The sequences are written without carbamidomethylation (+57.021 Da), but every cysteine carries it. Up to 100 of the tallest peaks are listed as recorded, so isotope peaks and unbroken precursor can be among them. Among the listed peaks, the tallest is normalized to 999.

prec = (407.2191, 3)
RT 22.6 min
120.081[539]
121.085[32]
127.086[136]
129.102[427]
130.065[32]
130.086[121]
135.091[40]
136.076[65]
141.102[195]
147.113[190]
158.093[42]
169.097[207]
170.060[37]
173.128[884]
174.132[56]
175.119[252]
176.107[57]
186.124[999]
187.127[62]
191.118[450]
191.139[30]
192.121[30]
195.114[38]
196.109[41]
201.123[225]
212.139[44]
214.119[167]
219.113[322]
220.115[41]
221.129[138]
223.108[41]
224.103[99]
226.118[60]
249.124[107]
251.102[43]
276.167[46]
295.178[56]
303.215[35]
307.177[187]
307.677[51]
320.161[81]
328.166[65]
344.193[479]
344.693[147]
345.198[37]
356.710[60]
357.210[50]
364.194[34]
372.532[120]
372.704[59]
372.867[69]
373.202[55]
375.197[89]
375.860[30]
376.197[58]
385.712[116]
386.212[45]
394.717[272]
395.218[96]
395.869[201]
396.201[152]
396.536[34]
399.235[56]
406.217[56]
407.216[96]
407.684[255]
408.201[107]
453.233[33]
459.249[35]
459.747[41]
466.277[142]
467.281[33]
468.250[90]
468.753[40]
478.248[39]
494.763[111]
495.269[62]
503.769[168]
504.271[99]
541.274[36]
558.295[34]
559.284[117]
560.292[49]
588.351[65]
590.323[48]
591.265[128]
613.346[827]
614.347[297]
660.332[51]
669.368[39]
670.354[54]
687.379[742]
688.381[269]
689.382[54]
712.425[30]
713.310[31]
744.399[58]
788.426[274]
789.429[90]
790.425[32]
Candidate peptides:
1. NVAFTPTRGEK [99%]
Formula: C53H86N16O17
Theoretical neutral mass: 1218.6357 Da
Matched intensity: 45%
Cleavages seen: 6 of 10
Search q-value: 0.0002
Protein match: Beta-2-microglobulin (b2m, G9BBW4)
Protein positions: 86-96
Labelled peaks: 147.113 [y1] | 590.323 [y5] | 687.379 [y6] | 344.193 [y6^2] | 788.426 [y7] | 394.717 [y7^2] | 468.250 [y8^2] | 503.769 [y9^2] | 214.119 [b2] | 129.102 [y1-18] | 130.086 [y1-17] | 669.368 [y6-18] | 670.354 [y6-17] | 385.712 [y7-18^2] | 459.249 [y8-18^2] | 494.763 [y9-18^2] | 196.109 [b2-18] | 186.124 [a2] | 407.216 [p^3] | 320.161 [int(AFT)] | 541.274 [int(PTRGE)] | 120.081 [Imm-F] | 121.085 [Imm-F 13C] | 187.127 [a2 13C] | 344.693 [y6^2 13C] | 345.198 [y6^2 13C2] | 386.212 [y7-18^2 13C] | 395.218 [y7^2 13C] | 459.747 [y8-18^2 13C] | 468.753 [y8^2 13C] | 495.269 [y9-18^2 13C] | 504.271 [y9^2 13C] | 688.381 [y6 13C] | 689.382 [y6 13C2] | 789.429 [y7 13C] | 790.425 [y7 13C2]

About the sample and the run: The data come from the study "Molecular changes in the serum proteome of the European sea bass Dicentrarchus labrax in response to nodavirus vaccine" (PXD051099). Material from Dicentrarchus labrax was analysed. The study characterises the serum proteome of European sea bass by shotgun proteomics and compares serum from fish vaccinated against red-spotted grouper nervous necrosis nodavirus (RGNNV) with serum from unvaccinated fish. Sample details: material: blood serum. The protein sample was treated with trypsin for digestion. Instrument of acquisition: Orbitrap Exploris 480.